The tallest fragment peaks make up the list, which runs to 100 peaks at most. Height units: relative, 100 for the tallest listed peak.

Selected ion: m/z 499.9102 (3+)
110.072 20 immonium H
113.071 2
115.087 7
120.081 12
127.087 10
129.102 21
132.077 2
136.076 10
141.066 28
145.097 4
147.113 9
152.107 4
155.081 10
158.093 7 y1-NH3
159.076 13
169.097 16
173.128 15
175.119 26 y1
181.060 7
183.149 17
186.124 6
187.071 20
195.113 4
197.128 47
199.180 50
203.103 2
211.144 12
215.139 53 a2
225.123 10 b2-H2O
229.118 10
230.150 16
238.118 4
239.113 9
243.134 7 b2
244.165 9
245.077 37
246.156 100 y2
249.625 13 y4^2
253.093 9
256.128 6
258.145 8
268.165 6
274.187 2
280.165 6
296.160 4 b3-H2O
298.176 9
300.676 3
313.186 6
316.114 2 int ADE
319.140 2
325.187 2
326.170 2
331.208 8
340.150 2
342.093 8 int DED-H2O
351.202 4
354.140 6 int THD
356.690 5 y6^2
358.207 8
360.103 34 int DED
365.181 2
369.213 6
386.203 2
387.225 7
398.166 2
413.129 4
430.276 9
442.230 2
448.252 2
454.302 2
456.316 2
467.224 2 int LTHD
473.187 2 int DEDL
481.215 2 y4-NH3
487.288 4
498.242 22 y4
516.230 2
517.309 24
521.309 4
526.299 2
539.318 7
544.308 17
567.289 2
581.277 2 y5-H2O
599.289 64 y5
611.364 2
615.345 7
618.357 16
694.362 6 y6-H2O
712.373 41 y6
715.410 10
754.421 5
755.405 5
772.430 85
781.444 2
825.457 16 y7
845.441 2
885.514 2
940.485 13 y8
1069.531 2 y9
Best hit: ELADEDLLTHDAR (99%)
PTMs: none; Formula: C62H100N18O25; Monoisotopic mass: 1496.7107 Da; Share of listed intensity explained: 39%; Cleavages seen: 9 of 12; Species: Saccharomyces cerevisiae; Peptide ends: one end was not made by the enzyme; Order not fixed by the main ion series: E1-L2, A3-D4, H10-D11

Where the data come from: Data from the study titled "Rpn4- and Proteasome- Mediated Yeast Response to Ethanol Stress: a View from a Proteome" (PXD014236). Species: Saccharomyces cerevisiae. Sample details: medium: YPD. The sample was digested using trypsin. MS used: Q Exactive HF.